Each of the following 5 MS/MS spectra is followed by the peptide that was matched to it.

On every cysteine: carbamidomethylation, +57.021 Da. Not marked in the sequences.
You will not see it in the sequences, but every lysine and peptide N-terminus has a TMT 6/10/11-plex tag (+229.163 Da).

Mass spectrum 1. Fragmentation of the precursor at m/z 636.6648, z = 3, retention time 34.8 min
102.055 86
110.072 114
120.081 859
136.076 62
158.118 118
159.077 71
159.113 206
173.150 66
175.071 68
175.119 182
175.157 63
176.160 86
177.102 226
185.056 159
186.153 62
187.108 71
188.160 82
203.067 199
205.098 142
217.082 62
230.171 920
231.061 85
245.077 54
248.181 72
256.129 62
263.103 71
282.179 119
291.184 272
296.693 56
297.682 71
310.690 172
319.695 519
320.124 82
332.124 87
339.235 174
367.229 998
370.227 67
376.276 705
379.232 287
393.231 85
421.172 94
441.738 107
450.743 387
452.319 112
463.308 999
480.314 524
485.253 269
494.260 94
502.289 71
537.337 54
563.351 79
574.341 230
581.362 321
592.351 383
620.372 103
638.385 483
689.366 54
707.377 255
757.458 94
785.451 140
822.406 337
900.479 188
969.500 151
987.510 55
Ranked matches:
- HITGFDSVDDESK (99%)
Modified residues: only the fixed ones | Chemical formula: C77[13C]8H132N18[15N]2O29 | Monoisotopic mass: 1906.9678 Da | Intensity explained: 89%
Fragment ions: 463.308 (y2), 367.229 (b1), 230.171 (tag ion), 120.081 (Imm-F), 376.276 (y1), 480.314 (b2), 319.695 (b4^2), 638.385 (b4), 450.743 (b6^2), 592.351 (y3), 822.406 (y5), 581.362 (b3), 291.184 (b3^2), 485.253 (b7-H2O^2), 707.377 (y4), 574.341 (y3-H2O), 177.102 (int. GF-CO), 159.113 (int. SV-CO), 203.067 (int. DS), 900.479 (b6), 339.235 (a1), 310.690 (b4-H2O^2), 185.056 (int. DS-H2O), 969.500 (b7-H2O), 205.098 (int. GF), 785.451 (b5), 282.179 (b3-H2O^2), 110.072 (Imm-H), 452.319 (a2), 441.738 (b6-H2O^2), 620.372 (b4-H2O), 421.172 (int. TGFD), 494.260 (b7^2), 757.458 (a5), 102.055 (Imm-E), 393.231 (b5^2), 231.061 (int. DD), 320.124 (int. GFD), 563.351 (b3-H2O), 263.103 (int. FD), 159.077 (int. TG), 187.108 (int. SV), 175.071 (int. DS-CO), 217.082 (int. ES), 987.510 (b7), 689.366 (y4-H2O), 245.077 (int. DE)

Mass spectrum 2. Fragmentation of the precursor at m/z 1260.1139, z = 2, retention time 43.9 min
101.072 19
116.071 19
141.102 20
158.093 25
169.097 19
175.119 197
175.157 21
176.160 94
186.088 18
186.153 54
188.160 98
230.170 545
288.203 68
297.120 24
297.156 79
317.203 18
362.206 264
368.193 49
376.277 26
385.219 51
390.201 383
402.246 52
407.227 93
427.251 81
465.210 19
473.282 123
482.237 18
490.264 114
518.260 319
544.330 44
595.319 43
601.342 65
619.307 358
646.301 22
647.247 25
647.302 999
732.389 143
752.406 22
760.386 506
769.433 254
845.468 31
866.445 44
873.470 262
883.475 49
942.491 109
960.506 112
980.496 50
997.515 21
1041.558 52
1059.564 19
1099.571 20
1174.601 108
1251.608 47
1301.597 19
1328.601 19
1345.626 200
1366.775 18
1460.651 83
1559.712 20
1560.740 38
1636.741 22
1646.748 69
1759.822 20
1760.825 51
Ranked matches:
- CQEILSVDCSTNNPAQANLR (99%)
Modified residues: only the fixed ones | Chemical formula: C99[13C]4H172N31[15N]O37S2 | Monoisotopic mass: 2518.2107 Da | Intensity explained: 88%
Fragment ions: 647.302 (b3), 230.170 (tag ion), 760.386 (b4), 390.201 (b1), 619.307 (a3), 518.260 (b2), 362.206 (a1), 873.470 (b5), 769.433 (y7), 1345.626 (y12), 175.119 (y1), 732.389 (a4), 473.282 (y4), 490.264 (a2), 960.506 (b6), 942.491 (b6-H2O), 1174.601 (b8), 1460.651 (y13), 297.156 (int. PAQ), 1646.748 (y15), 288.203 (y2), 601.342 (y5), 1041.558 (b7-H2O), 402.246 (y3), 385.219 (y3-NH3), 980.496 (y9-NH3), 883.475 (y8), 368.193 (int. PAQA), 1251.608 (p-NH3^2), 866.445 (y8-NH3), 595.319 (int. PAQANL), 158.093 (y1-NH3), 752.406 (y7-NH3), 1636.741 (b12), 997.515 (y9), 141.102 (int. PA-CO), 1559.712 (y14), 101.072 (Imm-Q), 1059.564 (b7), 1328.601 (y12-NH3), 169.097 (int. PA), 482.237 (int. PAQAN), 186.088 (int. AN)

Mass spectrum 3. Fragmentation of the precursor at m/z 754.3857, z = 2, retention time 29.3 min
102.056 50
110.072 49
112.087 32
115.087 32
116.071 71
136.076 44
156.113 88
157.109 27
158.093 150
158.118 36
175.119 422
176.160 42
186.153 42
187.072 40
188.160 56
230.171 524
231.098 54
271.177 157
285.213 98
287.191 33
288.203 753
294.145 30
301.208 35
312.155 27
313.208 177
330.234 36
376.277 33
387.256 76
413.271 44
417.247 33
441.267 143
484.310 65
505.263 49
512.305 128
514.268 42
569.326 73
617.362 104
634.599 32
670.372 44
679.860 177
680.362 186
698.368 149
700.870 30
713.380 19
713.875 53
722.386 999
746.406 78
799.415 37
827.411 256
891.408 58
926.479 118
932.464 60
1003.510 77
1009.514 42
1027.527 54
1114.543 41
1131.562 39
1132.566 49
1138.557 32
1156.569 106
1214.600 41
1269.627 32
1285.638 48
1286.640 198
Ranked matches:
- M[Oxidation]QAGEEVTELR (99%)
Modified residues: oxidation on M1 | Chemical formula: C59[13C]4H107N16[15N]O23S | Monoisotopic mass: 1506.7551 Da | Intensity explained: 68%
Fragment ions: 722.386 (p-CH4SO^2), 288.203 (y2), 230.171 (tag ion), 175.119 (y1), 827.411 (b6-CH4SO), 271.177 (y2-NH3), 158.093 (y1-NH3), 698.368 (b5-CH4SO), 441.267 (b2-CH4SO), 512.305 (b3-CH4SO), 926.479 (b7-CH4SO), 1156.569 (b9-CH4SO), 617.362 (y5), 746.406 (y6), 1003.510 (y9), 569.326 (b4-CH4SO), 932.464 (y8), 891.408 (b6), 1027.527 (b8-CH4SO), 102.056 (Imm-E), 505.263 (b2), 1132.566 (y10 M+1), 1114.543 (y10-NH3), 1131.562 (y10), 417.247 (y3), 112.087 (Imm-R-NH3), 157.109 (y1-H2O)

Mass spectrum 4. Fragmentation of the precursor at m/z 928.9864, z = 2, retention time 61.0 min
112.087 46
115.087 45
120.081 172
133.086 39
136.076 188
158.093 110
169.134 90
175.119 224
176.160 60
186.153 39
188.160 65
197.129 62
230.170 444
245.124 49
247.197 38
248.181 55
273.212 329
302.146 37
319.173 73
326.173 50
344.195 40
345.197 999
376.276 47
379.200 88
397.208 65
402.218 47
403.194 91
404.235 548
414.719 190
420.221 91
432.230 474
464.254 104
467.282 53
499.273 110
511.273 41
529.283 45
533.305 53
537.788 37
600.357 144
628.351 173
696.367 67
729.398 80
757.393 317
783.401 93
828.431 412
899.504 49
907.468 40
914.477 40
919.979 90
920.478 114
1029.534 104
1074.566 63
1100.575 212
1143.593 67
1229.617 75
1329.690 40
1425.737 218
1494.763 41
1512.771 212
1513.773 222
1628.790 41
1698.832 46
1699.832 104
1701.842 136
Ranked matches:
- DSPVEAVFSYLTGSR (99%)
Modified residues: only the fixed ones | Chemical formula: C80[13C]4H130N19[15N]O27 | Monoisotopic mass: 1855.9519 Da | Intensity explained: 78%
Fragment ions: 345.197 (b1), 404.235 (a2), 432.230 (b2), 230.170 (tag ion), 828.431 (b6), 757.393 (b5), 175.119 (y1), 1513.773 (y14 M+1), 1425.737 (y13), 1100.575 (y10), 1512.771 (y14), 136.076 (Imm-Y), 628.351 (b4), 120.081 (Imm-F), 600.357 (a4), 920.478 (p-NH3^2), 158.093 (y1-NH3), 1029.534 (y9), 783.401 (y7), 420.221 (y4), 403.194 (y4-NH3), 919.979 (p-H2O^2), 169.134 (int. PV-CO), 729.398 (a5), 1229.617 (y11), 319.173 (y3), 1143.593 (b9-H2O), 696.367 (y6), 397.208 (int. PVEA), 1074.566 (b8), 197.129 (int. PV), 533.305 (y5), 326.173 (int. PVE), 245.124 (y2-NH3), 112.087 (Imm-R-NH3), 529.283 (b3), 1494.763 (y14-H2O), 511.273 (b3-H2O), 302.146 (y3-NH3)

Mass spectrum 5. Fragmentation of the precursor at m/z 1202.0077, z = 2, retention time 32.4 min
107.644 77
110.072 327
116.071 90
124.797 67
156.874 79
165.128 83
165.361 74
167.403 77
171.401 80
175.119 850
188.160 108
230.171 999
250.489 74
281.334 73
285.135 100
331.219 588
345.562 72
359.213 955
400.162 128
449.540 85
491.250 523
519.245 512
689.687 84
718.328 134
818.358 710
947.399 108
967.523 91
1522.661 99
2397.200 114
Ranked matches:
- ECPSDECGAGVFM[Oxidation]GSHFDR (90%)
Modified residues: oxidation on M13 | Chemical formula: C96[13C]4H148N27[15N]O35S3 | Monoisotopic mass: 2401.9929 Da | Intensity explained: 81%
Fragment ions: 230.171 (tag ion), 359.213 (b1), 175.119 (y1), 818.358 (b5), 331.219 (a1), 491.250 (a2), 519.245 (b2), 110.072 (Imm-H), 718.328 (y6), 400.162 (int. HFD), 947.399 (b6), 285.135 (int. HF)

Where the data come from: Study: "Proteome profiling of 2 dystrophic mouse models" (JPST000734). Species of origin: Mus musculus. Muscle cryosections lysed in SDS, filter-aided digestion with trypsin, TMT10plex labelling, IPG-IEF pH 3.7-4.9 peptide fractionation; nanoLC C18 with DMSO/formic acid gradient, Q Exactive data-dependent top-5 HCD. Peptides were generated by digestion with trypsin. Fragment spectra were generated by HCD and measured on Q Exactive.